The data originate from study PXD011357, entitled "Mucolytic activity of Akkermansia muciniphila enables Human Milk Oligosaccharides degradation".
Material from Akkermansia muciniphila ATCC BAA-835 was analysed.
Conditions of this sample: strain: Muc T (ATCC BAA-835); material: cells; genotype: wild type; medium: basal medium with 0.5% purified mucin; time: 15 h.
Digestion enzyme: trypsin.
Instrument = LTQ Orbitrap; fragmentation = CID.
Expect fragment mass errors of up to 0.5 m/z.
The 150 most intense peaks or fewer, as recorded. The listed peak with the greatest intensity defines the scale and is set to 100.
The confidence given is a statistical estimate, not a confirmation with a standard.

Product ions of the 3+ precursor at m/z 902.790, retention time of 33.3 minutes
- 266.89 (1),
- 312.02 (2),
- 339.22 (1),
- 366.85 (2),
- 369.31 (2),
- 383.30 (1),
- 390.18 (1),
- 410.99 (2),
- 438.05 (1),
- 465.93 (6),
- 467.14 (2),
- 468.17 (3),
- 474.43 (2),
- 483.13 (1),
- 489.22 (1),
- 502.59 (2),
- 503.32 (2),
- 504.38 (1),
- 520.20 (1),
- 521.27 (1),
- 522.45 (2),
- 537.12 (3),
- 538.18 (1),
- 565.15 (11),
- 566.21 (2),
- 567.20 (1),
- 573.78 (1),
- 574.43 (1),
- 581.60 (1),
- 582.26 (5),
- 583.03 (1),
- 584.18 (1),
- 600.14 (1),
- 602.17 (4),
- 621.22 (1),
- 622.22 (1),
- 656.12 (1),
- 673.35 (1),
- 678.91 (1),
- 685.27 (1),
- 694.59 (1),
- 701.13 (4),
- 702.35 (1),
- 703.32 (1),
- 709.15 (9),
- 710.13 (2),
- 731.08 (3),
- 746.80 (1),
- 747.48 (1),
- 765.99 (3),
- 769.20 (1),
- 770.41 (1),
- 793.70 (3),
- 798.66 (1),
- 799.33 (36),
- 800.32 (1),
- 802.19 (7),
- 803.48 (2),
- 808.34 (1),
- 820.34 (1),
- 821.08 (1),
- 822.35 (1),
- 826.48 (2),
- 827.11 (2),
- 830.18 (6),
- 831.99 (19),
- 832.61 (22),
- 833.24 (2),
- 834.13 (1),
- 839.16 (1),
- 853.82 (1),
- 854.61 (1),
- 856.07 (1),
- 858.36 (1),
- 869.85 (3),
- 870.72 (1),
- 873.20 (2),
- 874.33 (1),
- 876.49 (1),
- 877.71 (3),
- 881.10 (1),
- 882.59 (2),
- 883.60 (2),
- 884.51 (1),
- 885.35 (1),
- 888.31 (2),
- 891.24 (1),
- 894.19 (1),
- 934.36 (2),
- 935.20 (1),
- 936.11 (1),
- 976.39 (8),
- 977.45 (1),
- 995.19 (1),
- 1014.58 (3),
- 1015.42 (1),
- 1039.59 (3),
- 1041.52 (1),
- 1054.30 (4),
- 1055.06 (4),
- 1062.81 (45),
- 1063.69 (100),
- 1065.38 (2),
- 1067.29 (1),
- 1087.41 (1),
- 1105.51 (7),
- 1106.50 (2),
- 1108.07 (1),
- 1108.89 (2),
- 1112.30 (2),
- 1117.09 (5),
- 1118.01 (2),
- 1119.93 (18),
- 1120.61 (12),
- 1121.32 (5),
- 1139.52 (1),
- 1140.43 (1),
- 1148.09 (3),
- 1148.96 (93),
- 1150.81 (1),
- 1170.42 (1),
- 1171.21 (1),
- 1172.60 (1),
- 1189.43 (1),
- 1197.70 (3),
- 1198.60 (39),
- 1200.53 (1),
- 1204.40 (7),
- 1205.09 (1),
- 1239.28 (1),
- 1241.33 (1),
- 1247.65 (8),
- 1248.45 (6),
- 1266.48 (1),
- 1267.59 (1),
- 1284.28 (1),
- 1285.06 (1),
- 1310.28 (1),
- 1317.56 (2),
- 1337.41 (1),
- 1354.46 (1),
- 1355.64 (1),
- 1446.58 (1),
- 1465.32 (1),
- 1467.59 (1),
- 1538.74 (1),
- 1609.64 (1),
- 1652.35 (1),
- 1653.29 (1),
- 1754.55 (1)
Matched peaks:
m/z 1039.59: y10
m/z 827.11: y16^2
m/z 877.71: y17^2
m/z 934.36: y18^2
m/z 1014.58: y19^2
m/z 1062.81: y20^2
m/z 709.15: y20^3
m/z 1119.93: y21^2
m/z 1148.96: y22^2
m/z 799.33: y23^3
m/z 1247.65: y24^2
m/z 831.99: y24^3
m/z 869.85: y25^3
m/z 468.17: b5
m/z 582.26: b6
m/z 1117.09: b22^2
m/z 565.15: b6-17
m/z 566.21: b6-17 13C
ID: VLVVGNPC(cam)NTNALIAMHNASGVPSDR (firm)
Modified residues: carbamidomethylation on C8
Molecular formula: C113H188N36O37S2
Calculated monoisotopic mass: 2705.3378 Da
Intensity explained: 41%
Taxon: Akkermansia muciniphila
Neutral mass: 2705.348 Da
Residues whose order the peaks leave open: N11-M16, H17-V22, P23-R26